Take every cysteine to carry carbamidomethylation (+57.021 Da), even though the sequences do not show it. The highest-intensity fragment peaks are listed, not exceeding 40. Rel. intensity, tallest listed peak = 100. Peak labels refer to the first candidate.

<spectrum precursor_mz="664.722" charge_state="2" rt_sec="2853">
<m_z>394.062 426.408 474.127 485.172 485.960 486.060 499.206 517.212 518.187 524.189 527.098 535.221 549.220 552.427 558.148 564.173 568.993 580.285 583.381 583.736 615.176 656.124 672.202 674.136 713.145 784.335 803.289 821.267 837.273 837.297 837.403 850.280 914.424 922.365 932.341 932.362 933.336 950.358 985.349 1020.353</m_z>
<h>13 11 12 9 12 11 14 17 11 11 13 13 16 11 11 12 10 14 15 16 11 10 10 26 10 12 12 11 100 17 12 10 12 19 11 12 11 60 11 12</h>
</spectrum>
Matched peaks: 527.098 [b4], 674.136 [b5], 580.285 [y5-H2O], 784.335 [y7-H2O], 394.062 [b3-H2O], 656.124 [b5-H2O], 713.145 [b6-H2O], 837.273 [b8-H3PO4], 950.358 [b9-H3PO4]
Candidate: S[+79.9663]DEDM[+15.9949]GFGLFD (0.80); else anything else (0.20)
Observed mass: 1327.429 Da

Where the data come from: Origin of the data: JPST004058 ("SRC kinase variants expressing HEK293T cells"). Source species: Homo sapiens. Recorded for this sample: strain: HEK293T; material: cell lysate; extract: TiO2 phosphopeptide enrichment. The proteins had been digested by trypsin.